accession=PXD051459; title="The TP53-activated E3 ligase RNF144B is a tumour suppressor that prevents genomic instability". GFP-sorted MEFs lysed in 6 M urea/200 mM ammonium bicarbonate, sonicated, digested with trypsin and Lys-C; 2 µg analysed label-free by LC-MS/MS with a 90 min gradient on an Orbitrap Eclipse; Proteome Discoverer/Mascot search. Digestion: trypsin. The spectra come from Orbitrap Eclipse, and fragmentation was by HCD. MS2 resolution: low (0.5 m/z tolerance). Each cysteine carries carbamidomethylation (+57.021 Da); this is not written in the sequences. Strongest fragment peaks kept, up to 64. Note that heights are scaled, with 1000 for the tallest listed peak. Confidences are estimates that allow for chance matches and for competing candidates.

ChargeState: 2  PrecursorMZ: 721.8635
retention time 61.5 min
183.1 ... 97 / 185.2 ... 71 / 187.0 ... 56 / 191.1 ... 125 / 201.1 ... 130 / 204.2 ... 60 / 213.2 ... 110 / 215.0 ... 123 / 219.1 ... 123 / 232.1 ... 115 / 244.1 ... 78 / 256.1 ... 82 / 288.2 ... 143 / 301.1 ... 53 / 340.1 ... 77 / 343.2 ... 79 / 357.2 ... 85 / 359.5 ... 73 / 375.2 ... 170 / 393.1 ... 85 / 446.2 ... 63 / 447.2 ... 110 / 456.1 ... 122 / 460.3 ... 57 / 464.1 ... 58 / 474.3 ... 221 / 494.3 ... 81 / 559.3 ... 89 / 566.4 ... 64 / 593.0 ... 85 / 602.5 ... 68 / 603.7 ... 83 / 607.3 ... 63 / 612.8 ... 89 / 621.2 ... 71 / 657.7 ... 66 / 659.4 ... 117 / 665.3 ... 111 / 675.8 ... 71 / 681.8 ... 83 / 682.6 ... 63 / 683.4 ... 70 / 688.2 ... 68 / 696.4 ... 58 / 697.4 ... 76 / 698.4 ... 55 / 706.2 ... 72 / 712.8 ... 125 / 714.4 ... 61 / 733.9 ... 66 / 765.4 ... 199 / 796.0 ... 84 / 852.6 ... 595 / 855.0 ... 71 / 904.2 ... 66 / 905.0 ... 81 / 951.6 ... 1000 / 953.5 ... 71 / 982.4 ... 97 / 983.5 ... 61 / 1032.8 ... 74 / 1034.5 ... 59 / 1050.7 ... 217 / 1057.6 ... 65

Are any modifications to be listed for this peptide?
The answer is no.

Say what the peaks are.
191.1 = a2 | 201.1 = b2-H2O | 219.1 = b2 | 288.2 = b3-H2O | 375.2 = b4-H2O | 393.1 = b4 | 464.1 = a5 | 474.3 = y4 | 602.5 = y5 | 612.8 = y11++ | 712.8 = precursor-H2O++ | 765.4 = y6 | 852.6 = y7 | 951.6 = y8 | 1050.7 = y9

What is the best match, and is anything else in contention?
MSSSVVSYQDLVK (0.99)

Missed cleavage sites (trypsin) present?
None present.